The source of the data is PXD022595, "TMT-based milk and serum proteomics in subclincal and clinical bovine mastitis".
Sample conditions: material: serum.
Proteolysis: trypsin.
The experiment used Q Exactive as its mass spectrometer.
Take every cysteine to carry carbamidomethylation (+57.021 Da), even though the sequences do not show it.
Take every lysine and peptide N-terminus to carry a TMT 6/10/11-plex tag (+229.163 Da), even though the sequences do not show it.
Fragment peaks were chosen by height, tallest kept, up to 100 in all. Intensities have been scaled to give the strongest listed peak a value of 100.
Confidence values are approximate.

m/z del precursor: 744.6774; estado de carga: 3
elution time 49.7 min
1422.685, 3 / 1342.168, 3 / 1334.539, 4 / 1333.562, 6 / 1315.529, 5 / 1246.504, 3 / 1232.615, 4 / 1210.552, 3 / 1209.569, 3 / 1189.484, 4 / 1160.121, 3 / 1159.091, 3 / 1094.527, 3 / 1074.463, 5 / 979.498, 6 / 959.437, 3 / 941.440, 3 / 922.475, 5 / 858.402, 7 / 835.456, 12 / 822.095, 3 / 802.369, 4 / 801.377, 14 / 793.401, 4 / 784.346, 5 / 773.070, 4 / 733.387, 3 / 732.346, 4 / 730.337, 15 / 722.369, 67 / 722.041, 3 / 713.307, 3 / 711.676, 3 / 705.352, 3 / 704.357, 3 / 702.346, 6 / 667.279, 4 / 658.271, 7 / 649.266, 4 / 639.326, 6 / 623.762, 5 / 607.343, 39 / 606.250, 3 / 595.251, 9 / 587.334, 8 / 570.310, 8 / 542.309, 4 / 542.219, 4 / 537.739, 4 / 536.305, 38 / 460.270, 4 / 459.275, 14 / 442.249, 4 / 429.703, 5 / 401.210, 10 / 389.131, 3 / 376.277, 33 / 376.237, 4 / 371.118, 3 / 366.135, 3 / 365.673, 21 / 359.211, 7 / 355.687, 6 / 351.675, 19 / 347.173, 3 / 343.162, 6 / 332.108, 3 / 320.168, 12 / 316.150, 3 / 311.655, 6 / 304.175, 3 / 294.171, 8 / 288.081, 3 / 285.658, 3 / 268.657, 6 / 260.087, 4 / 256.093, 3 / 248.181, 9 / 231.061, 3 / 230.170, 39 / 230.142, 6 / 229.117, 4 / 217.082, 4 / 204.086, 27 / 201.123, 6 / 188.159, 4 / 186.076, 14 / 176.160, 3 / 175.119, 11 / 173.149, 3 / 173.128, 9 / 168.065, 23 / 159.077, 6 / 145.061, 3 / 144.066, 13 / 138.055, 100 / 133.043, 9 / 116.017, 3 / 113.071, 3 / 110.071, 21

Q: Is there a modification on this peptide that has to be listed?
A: Yes. The peptide carries the following: oxidation on M2.

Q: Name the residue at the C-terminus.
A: Lysine, symbol K.

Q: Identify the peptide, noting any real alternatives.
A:
1. EM[+15.9949]QCAGTDDGSIDACK (90%)

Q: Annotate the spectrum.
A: 133.04 (imm(C(cam))) | 230.17 (tag ion) | 260.09 (internal DGS) | 268.66 (y2++) | 288.08 (internal DDG) | 304.18 (y3++) | 316.15 (internal SID) | 332.11 (internal TDD) | 359.21 (b1) | 376.28 (y1) | 389.13 (internal GTDD) | 442.25 (b2-CH4SO) | 536.31 (y2) | 570.31 (b3-CH4SO) | 607.34 (y3) | 704.36 (y4-H2O) | 705.35 (y4-NH3) | 722.37 (y4) | 730.34 (b4-CH4SO) | 801.38 (b5-CH4SO) | 835.46 (y5) | 858.40 (b6-CH4SO) | 922.48 (y6) | 959.44 (b7-CH4SO) | 979.50 (y7) | 1094.53 (y8) | 1209.57 (y9)

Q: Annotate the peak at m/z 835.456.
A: m/z 835.456 corresponds to y5, i.e. the last 5 residues (IDACK), charge 1+.